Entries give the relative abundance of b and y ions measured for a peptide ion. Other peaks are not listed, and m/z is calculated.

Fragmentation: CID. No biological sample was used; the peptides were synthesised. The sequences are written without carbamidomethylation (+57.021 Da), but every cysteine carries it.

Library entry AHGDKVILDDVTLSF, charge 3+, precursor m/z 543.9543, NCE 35
166.086:0.066(y(1)+) 191.079:0.001(b(4)++) 209.103:0.006(b(2)+) 253.118:0.119(y(2)+) 255.127:0.003(b(5)++)
266.125:0.002(b(3)+) 304.661:0.001(b(6)++) 361.203:0.010(b(7)++) 366.202:0.016(y(3)+) 381.152:0.002(b(4)+)
417.745:0.010(b(8)++) 467.250:0.014(y(4)+) 475.259:0.011(b(9)++) 509.247:0.012(b(5)+) 532.772:0.019(b(10)++)
566.318:0.003(y(5)+) 582.306:0.039(b(11)++) 608.315:0.005(b(6)+) 625.356:0.006(y(11)++) 632.830:0.097(b(12)++)
681.345:0.032(y(6)+) 682.869:0.003(y(12)++) 689.372:0.282(b(13)++) 711.380:0.008(y(13)++) 721.399:0.011(b(7)+)
732.888:1.000(b(14)++) 796.372:0.001(y(7)+) 834.483:0.004(b(8)+) 909.456:0.001(y(8)+) 949.510:0.001(b(9)+)
1022.540:0.001(y(9)+) 1163.605:0.001(b(11)+)

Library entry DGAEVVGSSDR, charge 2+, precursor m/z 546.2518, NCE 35
173.056:0.039(b(2)+) 175.119:0.045(y(1)+) 244.093:0.080(b(3)+) 261.119:0.018(y(5)++) 290.146:0.065(y(2)+)
360.188:0.021(y(7)++) 373.135:0.202(b(4)+) 377.178:0.116(y(3)+) 424.709:0.048(y(8)++) 460.228:0.168(y(9)++)
464.210:0.211(y(4)+) 472.204:0.487(b(5)+) 521.231:1.000(y(5)+) 571.272:0.516(b(6)+) 620.300:0.822(y(6)+)
628.294:0.131(b(7)+) 715.326:0.083(b(8)+) 719.368:0.301(y(7)+) 802.358:0.040(b(9)+) 848.411:0.171(y(8)+)
917.385:0.050(b(10)+) 919.448:0.009(y(9)+) 976.469:0.014(y(10)+)

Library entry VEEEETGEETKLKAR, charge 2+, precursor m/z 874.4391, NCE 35
246.156:0.016(y(2)+) 358.161:0.070(b(3)+) 374.251:0.200(y(3)+) 423.264:0.021(y(7)++) 487.203:0.342(b(4)+)
487.335:0.342(y(4)+) 516.296:0.054(y(9)++) 566.820:0.199(y(10)++) 615.430:0.232(y(5)+) 616.246:0.085(b(5)+)
631.275:0.220(b(11)++) 631.341:0.220(y(11)++) 695.862:0.419(y(12)++) 716.478:0.484(y(6)+) 717.294:0.146(b(6)+)
751.865:0.584(b(13)++) 760.384:0.993(y(13)++) 774.315:0.035(b(7)+) 787.383:0.048(b(14)++) 824.905:0.315(y(14)++)
845.520:0.522(y(7)+) 903.358:0.067(b(8)+) 974.563:0.240(y(8)+) 1031.584:1.000(y(9)+) 1032.400:0.397(b(9)+)
1132.632:0.982(y(10)+) 1133.448:0.399(b(10)+) 1261.543:0.356(b(11)+) 1261.675:0.356(y(11)+) 1374.627:0.164(b(12)+)
1390.717:0.111(y(12)+) 1502.722:0.127(b(13)+) 1519.760:0.097(y(13)+) 1573.759:0.074(b(14)+) 1648.802:0.002(y(14)+)

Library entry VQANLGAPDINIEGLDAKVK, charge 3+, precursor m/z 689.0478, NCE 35
228.134:0.088(b(2)+) 246.181:0.003(y(2)+) 299.171:0.048(b(3)+) 337.216:0.002(y(6)++) 365.727:0.004(y(7)++)
374.276:0.002(y(3)+) 413.214:0.019(b(4)+) 430.248:0.007(y(8)++) 445.313:0.016(y(4)+) 526.298:0.141(b(5)+)
543.811:0.025(y(10)++) 560.340:0.009(y(5)+) 583.320:0.015(b(6)+) 600.353:0.023(y(11)++) 654.357:0.040(b(7)+)
657.867:0.004(y(12)++) 673.424:0.013(y(6)+) 706.393:0.186(y(13)++) 730.446:0.014(y(7)+) 741.912:0.082(y(14)++)
751.410:0.009(b(8)+) 770.422:0.756(y(15)++) 826.965:0.152(y(16)++) 859.488:0.027(y(8)+) 866.437:0.009(b(9)+)
883.986:0.199(y(17)++) 919.505:1.000(y(18)++) 960.015:0.021(b(19)++) 972.572:0.002(y(9)+) 979.521:0.004(b(10)+)
1086.615:0.007(y(10)+) 1093.564:0.003(b(11)+) 1411.779:0.008(y(13)+) 1652.922:0.001(y(16)+)

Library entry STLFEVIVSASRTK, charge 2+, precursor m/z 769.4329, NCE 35
248.160:0.035(y(2)+) 302.171:0.026(b(3)+) 374.719:0.003(y(7)++) 404.262:0.064(y(3)+) 431.261:0.045(y(8)++)
449.239:0.043(b(4)+) 480.795:0.029(y(9)++) 491.294:0.194(y(4)+) 545.317:0.063(y(10)++) 562.331:0.288(y(5)+)
578.282:0.109(b(5)+) 618.851:0.260(y(11)++) 645.856:0.012(b(12)++) 649.363:1.000(y(6)+) 675.393:0.240(y(12)++)
677.350:0.217(b(6)+) 696.380:0.019(b(13)++) 725.917:0.053(y(13)++) 748.431:0.896(y(7)+) 790.435:0.095(b(7)+)
861.515:0.857(y(8)+) 889.503:0.079(b(8)+) 960.584:0.447(y(9)+) 976.535:0.035(b(9)+) 1047.572:0.005(b(10)+)
1089.626:0.286(y(10)+) 1134.604:0.012(b(11)+) 1236.695:0.096(y(11)+) 1290.705:0.141(b(12)+) 1349.779:0.013(y(12)+)
1391.753:0.077(b(13)+)

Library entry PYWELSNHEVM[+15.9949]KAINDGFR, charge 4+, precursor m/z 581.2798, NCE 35
175.119:0.007(y(1)+) 190.108:0.001(y(3)++) 261.123:0.147(b(2)+) 304.643:0.005(y(5)++) 322.187:0.017(y(2)+)
361.185:0.006(y(6)++) 379.209:0.109(y(3)+) 389.538:0.005(y(10)+++) 396.704:0.006(y(7)++) 432.552:0.002(y(11)+++)
447.203:0.046(b(3)+) 460.751:0.017(y(8)++) 478.238:0.058(y(12)+++) 494.236:0.049(y(4)+) 514.235:0.061(b(8)++)
516.253:0.037(y(13)+++) 534.269:0.066(y(9)++) 534.585:0.066(b(13)+++) 545.263:0.067(y(14)+++) 576.245:0.017(b(4)+)
583.803:0.001(y(10)++) 608.279:0.113(y(5)+) 610.294:0.012(b(15)+++) 625.972:0.138(y(16)+++) 628.291:0.020(b(10)++)
648.324:0.128(y(11)++) 648.637:0.128(b(16)+++) 667.644:0.047(b(17)+++) 687.999:1.000(y(17)+++) 701.808:0.037(b(11)++)
716.667:0.036(b(18)+++) 716.854:0.036(y(12)++) 721.363:0.183(y(6)+) 742.353:0.319(y(18)+++) 765.856:0.041(b(12)++)
773.875:0.023(y(13)++) 776.361:0.011(b(6)+) 792.400:0.095(y(7)+) 801.375:0.021(b(13)++) 817.391:0.071(y(14)++)
857.917:0.007(b(14)++) 873.933:0.125(y(15)++) 890.404:0.012(b(7)+) 920.495:0.018(y(8)+) 938.455:0.033(y(16)++)
1000.962:0.002(b(17)++) 1027.463:0.003(b(8)+) 1067.530:0.003(y(9)+) 1156.506:0.001(b(9)+) 1166.599:0.001(y(10)+)
1255.574:0.006(b(10)+) 1295.641:0.001(y(11)+) 1402.610:0.001(b(11)+)

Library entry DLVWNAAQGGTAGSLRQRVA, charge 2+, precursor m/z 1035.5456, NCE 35
328.187:0.005(b(3)+) 345.224:0.005(y(3)+) 473.283:0.027(y(4)+) 514.266:0.007(b(4)+) 529.807:0.004(y(10)++)
558.318:0.012(y(11)++) 586.828:0.004(y(12)++) 628.309:0.007(b(5)+) 629.384:0.006(y(5)+) 650.858:0.012(y(13)++)
686.376:0.017(y(14)++) 699.346:0.026(b(6)+) 721.895:0.034(y(15)++) 742.468:0.011(y(6)+) 770.383:0.029(b(7)+)
778.916:0.026(y(16)++) 799.408:0.010(b(16)++) 829.500:0.008(y(7)+) 863.437:0.024(b(17)++) 871.956:0.047(y(17)++)
886.522:0.016(y(8)+) 898.442:0.016(b(8)+) 921.490:0.030(y(18)++) 941.488:0.133(b(18)++) 955.463:0.021(b(9)+)
957.559:0.034(y(9)+) 978.032:1.000(y(19)++) 1058.607:0.004(y(10)+) 1113.532:0.006(b(11)+) 1115.628:0.014(y(11)+)
1172.649:0.021(y(12)+) 1184.569:0.003(b(12)+) 1241.591:0.011(b(13)+) 1300.708:0.008(y(13)+) 1328.623:0.005(b(14)+)
1371.745:0.008(y(14)+) 1441.707:0.002(b(15)+) 1442.782:0.004(y(15)+) 1556.825:0.006(y(16)+) 1597.808:0.017(b(16)+)
1725.867:0.026(b(17)+) 1742.905:0.006(y(17)+)